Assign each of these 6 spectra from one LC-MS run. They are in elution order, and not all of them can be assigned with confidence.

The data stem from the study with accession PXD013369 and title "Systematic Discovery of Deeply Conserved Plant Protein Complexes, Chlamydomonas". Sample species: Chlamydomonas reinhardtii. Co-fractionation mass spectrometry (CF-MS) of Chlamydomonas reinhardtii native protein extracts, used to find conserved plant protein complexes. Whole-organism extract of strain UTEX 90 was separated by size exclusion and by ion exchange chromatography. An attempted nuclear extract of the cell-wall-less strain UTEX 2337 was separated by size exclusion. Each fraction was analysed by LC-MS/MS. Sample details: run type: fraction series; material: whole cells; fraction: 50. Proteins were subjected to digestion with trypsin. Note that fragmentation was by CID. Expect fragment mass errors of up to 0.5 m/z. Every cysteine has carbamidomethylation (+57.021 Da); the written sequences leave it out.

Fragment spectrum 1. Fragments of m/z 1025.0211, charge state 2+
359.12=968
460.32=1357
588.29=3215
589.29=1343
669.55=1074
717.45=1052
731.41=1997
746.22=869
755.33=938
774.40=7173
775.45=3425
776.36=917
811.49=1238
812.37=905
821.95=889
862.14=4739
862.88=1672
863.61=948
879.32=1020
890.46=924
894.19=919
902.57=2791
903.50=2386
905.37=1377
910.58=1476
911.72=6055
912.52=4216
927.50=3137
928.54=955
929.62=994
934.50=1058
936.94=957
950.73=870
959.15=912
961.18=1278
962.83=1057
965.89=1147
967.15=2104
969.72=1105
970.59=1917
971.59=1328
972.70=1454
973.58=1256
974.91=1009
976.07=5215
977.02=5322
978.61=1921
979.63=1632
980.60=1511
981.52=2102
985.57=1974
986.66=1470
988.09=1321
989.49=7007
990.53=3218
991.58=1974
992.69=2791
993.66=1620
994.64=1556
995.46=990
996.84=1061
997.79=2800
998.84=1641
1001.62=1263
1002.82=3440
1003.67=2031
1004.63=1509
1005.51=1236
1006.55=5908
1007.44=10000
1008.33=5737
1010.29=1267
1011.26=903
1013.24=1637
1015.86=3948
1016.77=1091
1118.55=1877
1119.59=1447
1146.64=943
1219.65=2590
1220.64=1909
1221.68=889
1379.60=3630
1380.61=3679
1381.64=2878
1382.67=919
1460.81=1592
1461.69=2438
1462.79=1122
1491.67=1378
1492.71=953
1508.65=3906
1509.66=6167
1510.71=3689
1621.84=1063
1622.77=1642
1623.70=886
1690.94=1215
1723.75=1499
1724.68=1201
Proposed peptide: LIVTIECTESKGEGATPSR via the M+1 peak, almost certain
Peak assignments: 359.12 y3 | 460.32 y4 | 588.29 y6 | 589.29 y6 isotope | 669.55 b6 | 717.45 y7 | 774.40 y8 | 775.45 y8 isotope | 811.49 b7-H2O or y15^2+ | 862.14 y16^2+ | 911.72 y17^2+ | 989.49 y10 | 990.53 y10 isotope | 1015.86 precursor-H2O^2+ | 1118.55 y11 | 1119.59 y11 isotope | 1146.64 b10 | 1219.65 y12 | 1220.64 y12 isotope | 1379.60 y13 | 1380.61 y13 isotope | 1460.81 b13 | 1491.67 y14-NH3 | 1492.71 y14-NH3 isotope | 1508.65 y14 | 1621.84 y15

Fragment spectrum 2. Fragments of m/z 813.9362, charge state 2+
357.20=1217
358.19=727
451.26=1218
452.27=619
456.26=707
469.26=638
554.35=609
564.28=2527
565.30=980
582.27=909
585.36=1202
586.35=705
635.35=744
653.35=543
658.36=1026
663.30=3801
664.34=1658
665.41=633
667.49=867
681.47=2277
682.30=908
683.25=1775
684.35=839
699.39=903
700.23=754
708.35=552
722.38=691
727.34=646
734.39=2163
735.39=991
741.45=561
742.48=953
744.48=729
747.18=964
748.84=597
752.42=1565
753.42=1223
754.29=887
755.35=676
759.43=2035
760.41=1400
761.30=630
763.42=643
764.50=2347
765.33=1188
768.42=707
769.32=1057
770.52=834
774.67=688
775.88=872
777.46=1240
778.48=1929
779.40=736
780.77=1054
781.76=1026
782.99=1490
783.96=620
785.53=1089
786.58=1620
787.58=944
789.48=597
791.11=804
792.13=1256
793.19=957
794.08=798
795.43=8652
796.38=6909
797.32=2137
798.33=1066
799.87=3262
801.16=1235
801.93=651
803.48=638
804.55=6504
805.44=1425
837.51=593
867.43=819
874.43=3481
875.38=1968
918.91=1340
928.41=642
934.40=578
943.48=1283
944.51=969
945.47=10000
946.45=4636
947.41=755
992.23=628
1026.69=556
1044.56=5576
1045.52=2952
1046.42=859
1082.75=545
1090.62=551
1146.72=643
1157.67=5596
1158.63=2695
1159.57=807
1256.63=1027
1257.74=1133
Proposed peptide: GPGGTVLVADTNNAAIR via the M+1 peak, almost certain
Peak assignments: 451.26 b6-H2O | 469.26 b6 | 554.35 a7 | 564.28 b7-H2O | 565.30 b7-H2O isotope | 582.27 b7 | 658.36 y6 | 663.30 b8-H2O | 664.34 b8-H2O isotope | 681.47 b8 | 682.30 b8 isotope | 734.39 b9-H2O | 735.39 b9-H2O isotope | 741.45 y7-H2O | 752.42 b9 | 759.43 y7 | 804.55 precursor-H2O^2+ | 867.43 b10 | 874.43 y8 | 875.38 y8 isotope | 928.41 y9-NH3 | 945.47 y9 | 946.45 y9 isotope | 1044.56 y10 | 1045.52 y10 isotope | 1157.67 y11 | 1158.63 y11 isotope | 1256.63 y12

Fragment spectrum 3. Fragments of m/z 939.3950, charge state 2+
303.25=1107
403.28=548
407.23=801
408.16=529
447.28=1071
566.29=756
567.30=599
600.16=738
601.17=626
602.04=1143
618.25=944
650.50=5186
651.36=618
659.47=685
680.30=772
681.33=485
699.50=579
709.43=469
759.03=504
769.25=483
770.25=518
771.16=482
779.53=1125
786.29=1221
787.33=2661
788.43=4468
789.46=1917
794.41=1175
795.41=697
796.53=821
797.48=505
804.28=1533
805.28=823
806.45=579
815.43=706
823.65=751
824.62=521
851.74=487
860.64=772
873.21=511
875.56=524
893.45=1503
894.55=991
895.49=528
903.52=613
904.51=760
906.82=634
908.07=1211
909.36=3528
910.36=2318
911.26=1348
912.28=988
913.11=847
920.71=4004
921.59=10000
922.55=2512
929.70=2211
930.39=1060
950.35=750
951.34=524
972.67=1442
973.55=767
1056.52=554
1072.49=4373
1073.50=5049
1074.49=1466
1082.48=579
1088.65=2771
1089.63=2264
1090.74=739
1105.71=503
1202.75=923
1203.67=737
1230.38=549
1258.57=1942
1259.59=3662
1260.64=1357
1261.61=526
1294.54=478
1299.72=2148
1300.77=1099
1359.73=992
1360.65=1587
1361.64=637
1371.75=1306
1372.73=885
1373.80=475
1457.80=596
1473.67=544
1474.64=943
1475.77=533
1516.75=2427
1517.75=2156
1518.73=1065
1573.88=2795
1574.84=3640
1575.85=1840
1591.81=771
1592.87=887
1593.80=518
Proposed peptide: DDATNTWYDNN[+0.9840]GTNFK via the M+1 peak, more likely than not / DDATNTWYDN[+0.9840]NGTNFK via the M+1 peak, less likely / DDATNTWYDNNGTNFK via the M+2 peak, less likely
Peak assignments (first sequence): 403.28 b4 | 566.29 y5 | 618.25 b6 | 779.53 y13-H2O^2+ | 786.29 b7-H2O | 787.33 b7-NH3 | 788.43 y13^2+ | 795.41 y7 | 804.28 b7 | 805.28 b7 isotope | 893.45 y8-NH3 | 894.55 y8-NH3 isotope | 950.35 b8-NH3 | 951.34 b8-NH3 isotope | 1056.52 y9-NH3 | 1073.50 y9 | 1074.49 y9 isotope | 1082.48 b9 | 1259.59 y10 | 1260.64 y10 isotope | 1294.54 b11-NH3 | 1360.65 y11 | 1361.64 y11 isotope | 1474.64 y12 | 1475.77 y12 isotope

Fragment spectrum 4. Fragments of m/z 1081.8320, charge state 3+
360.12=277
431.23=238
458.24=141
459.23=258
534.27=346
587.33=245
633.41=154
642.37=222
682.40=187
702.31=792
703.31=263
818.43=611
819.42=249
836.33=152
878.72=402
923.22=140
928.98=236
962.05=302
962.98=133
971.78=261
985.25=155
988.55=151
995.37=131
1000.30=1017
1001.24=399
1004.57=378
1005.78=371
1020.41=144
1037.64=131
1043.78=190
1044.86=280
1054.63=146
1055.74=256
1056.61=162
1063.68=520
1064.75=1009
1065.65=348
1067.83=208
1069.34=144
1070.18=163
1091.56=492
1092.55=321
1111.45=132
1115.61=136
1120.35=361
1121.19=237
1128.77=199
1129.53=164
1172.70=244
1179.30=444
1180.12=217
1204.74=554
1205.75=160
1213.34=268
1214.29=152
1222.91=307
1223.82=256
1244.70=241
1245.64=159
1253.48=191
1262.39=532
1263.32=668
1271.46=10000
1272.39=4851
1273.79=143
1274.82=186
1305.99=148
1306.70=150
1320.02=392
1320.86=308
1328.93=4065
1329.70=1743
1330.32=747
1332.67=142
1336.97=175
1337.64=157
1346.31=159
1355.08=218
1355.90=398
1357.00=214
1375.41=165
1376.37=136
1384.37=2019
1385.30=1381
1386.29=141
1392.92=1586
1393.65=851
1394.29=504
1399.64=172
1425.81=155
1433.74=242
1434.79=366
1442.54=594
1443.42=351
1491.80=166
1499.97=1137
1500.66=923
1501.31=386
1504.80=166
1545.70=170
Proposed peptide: LMDVQDPSTQEGGEGGHATQLSWGQVSASNR via the M+1 peak, more likely than not / LMDVQDPSTQ[+0.9840]EGGEGGHATQLSWGQVSASNR, less likely
Peak assignments (first sequence): 360.12 b3 | 459.23 b4 | 534.27 y5 | 587.33 b5 | 702.31 b6 | 703.31 b6 isotope | 818.43 y8 | 819.42 y8 isotope | 878.72 y17^2+ | 971.78 y19^2+ | 1000.30 y20^2+ or y29^3+ | 1004.57 y9 | 1064.75 y21^2+ | 1091.56 y10 | 1092.55 y10 isotope | 1179.30 y23^2+ | 1244.70 b11 | 1245.64 b11 isotope | 1271.46 y25^2+ | 1328.93 y26^2+ | 1355.08 b26^2+ | 1392.92 y27^2+ | 1433.74 y13 | 1499.97 y29^2+

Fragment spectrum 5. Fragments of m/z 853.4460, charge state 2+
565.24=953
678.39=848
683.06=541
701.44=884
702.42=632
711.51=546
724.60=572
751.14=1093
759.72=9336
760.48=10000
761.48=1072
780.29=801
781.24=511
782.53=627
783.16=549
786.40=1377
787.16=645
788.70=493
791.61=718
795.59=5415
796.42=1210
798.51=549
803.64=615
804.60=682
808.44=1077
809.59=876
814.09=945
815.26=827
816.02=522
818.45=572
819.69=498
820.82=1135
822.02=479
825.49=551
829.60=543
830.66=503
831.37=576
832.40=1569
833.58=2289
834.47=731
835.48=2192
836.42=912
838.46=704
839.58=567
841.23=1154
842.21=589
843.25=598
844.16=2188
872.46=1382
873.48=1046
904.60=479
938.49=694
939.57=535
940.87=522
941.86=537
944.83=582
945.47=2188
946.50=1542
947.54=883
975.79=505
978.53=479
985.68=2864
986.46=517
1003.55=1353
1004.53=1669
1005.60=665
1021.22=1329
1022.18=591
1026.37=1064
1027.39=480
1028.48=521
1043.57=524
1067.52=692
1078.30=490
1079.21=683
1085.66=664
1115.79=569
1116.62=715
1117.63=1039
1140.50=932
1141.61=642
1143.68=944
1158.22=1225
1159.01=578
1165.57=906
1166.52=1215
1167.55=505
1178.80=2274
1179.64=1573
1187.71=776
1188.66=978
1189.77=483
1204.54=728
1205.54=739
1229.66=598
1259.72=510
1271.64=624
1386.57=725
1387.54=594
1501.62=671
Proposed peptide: KADMAALMLPGETVTR via the M+2 peak, more likely than not
Peak assignments: 701.44 b7 | 832.40 b8 | 872.46 y8 | 945.47 b9 | 946.50 b9 isotope | 1003.55 y9 | 1116.62 y10 | 1187.71 y11

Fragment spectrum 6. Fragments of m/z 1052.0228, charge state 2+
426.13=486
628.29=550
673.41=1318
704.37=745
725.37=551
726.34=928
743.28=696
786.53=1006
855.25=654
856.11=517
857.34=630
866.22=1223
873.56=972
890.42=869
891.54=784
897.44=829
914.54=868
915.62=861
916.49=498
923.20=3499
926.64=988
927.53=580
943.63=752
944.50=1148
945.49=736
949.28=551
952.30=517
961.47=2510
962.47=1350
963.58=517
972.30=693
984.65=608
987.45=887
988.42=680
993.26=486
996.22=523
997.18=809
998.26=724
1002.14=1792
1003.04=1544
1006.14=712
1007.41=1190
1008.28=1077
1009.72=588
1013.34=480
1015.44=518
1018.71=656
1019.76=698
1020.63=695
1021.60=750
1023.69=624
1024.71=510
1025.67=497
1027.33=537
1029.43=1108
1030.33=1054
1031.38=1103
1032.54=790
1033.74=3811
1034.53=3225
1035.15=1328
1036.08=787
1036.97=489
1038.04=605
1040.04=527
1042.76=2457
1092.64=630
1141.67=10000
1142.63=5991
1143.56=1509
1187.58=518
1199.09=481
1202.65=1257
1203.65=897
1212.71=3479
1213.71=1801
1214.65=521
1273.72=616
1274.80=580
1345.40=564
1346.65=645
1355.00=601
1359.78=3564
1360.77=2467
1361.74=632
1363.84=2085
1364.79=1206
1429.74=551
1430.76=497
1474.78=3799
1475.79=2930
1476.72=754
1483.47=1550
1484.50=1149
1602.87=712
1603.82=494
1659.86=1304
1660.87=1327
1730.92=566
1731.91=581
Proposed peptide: CPNAGKDFAPEEISAQVLR via the M+1 peak, almost certain
Peak assignments: 426.13 b4-NH3 | 628.29 b6 | 673.41 y6 | 725.37 b7-H2O | 726.34 b7-NH3 | 743.28 b7 | 786.53 y7 | 866.22 y16^2+ | 890.42 b8 | 923.20 y17^2+ | 944.50 b9-NH3 | 945.49 b9-NH3 isotope | 961.47 b9 | 962.47 b9 isotope | 1042.76 precursor-H2O^2+ | 1141.67 y10 | 1142.63 y10 isotope | 1187.58 b11 | 1212.71 y11 | 1213.71 y11 isotope | 1359.78 y12 | 1360.77 y12 isotope | 1429.74 b13 | 1430.76 b13 isotope | 1474.78 y13 | 1475.79 y13 isotope | 1602.87 y14 | 1603.82 y14 isotope | 1659.86 y15 | 1660.87 y15 isotope | 1730.92 y16 | 1731.91 y16 isotope